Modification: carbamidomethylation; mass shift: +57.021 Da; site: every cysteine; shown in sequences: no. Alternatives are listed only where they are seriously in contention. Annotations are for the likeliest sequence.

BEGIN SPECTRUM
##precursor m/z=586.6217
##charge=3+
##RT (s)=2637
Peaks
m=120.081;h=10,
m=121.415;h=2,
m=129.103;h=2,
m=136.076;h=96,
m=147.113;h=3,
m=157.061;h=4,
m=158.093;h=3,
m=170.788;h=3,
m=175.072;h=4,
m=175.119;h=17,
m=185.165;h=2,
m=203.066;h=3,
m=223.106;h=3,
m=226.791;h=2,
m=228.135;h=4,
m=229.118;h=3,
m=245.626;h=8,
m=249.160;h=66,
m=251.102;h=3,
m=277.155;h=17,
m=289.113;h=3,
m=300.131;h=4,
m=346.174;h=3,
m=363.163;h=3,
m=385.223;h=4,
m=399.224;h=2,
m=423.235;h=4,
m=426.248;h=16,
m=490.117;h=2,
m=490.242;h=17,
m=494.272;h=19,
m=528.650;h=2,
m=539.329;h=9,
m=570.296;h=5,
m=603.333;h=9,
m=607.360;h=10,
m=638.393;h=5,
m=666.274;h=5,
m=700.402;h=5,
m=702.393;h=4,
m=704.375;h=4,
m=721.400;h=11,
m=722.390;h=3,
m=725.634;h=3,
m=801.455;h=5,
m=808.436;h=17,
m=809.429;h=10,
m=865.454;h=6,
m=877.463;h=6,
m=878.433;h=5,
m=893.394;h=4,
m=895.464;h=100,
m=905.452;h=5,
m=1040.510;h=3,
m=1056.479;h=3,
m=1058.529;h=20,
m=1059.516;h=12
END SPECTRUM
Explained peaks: 175.119 = y1 +R | 490.242 = y4 +PAM(+15.99) | 245.626 = y4++ | 603.333 = y5 +L | 702.393 = y6 +V | 865.454 = y7 +Y | 203.066 = b2 +SD | 666.274 = b6 | 893.394 = b8 +VQ | 1056.479 = b9 +Y | 158.093 = y1-NH3 | 426.248 = y4-CH4SO | 539.329 = y5-CH4SO | 175.072 = a2 | 120.081 = imm(F) | 136.076 = imm(Y)
Putative peptide: SDTSQFVQYVLPAM(+15.99)R
Match probability: 0.98
Mods: oxidation on M14
Bonds covered: 7 of 14
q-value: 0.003
Protein: Glucan endo-1,3-beta-glucosidase, acidic-like (OLEA9_A066957, A0A8S0T8E1)
Position in protein: 128-142
Protein's organism: Olea europaea
Precursor neutral mass: 1756.843 Da
Likely co-fragmented peptide: LYSSNLATFR (2+, m/z 586.31): 277.155 = b2 | 423.235 = y3 | 494.272 = y4 | 607.360 = y5 | 721.400 = y6 | 808.436 = y7 | 895.464 = y8 | 1058.529 = y9

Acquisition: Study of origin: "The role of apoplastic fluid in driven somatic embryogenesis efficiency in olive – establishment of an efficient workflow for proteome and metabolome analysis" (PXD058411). Taxonomy: Olea europaea subsp. europaea. Recorded for this sample: strain: cultivar Galega vulgar, embryogenic line; material: conditioned culture medium (secretome). Proteins were proteolysed with trypsin. Mass spectrometer used: Orbitrap Exploris 240.